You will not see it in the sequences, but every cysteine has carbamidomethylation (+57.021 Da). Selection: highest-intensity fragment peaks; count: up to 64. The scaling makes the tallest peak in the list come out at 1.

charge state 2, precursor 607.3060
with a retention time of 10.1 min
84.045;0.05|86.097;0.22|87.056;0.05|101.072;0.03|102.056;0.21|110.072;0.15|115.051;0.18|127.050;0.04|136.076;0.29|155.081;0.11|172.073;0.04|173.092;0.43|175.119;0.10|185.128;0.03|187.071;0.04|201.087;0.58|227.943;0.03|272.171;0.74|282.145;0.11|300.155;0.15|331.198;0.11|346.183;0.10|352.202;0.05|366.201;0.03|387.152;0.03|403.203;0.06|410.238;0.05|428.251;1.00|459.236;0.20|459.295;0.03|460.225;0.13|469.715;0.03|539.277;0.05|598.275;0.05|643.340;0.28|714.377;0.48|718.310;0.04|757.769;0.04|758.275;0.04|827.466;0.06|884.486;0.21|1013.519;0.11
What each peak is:
331.198 y3
428.251 y4
643.340 y6
714.377 y7
827.466 y8
884.486 y9
1013.519 y10
201.087 b2
387.152 b4
410.238 y4-H2O
539.277 y5-NH3
173.092 a2
185.128 internal-LA
187.071 internal-EG
282.145 internal-PPS
300.155 internal-EGL
84.045 imm(E-H2O)
86.097 imm(L/I)
101.072 imm(Q)
102.056 imm(E)
Candidate: AEEGLASQPPSK
ID confidence: high, 99%
Modifications: none
Formula: C51H84N14O20
Calculated mass: 1212.5986 Da
Precursor mass error: -1.0 ppm
Intensity explained: 63%
Backbone bonds with an ion: 7 of 11
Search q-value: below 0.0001
Protein's organism: Myxococcus xanthus
Neutral mass: 1212.597 Da
Stretches of unproven order: A1-E2, S7-Q8, P10-K12

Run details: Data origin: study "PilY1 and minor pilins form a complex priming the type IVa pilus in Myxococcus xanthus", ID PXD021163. The biological source of the sample is Myxococcus xanthus DK 1622. Recorded for this sample: strain: DK1622 derivative. Digest: trypsin. The data come from Q Exactive.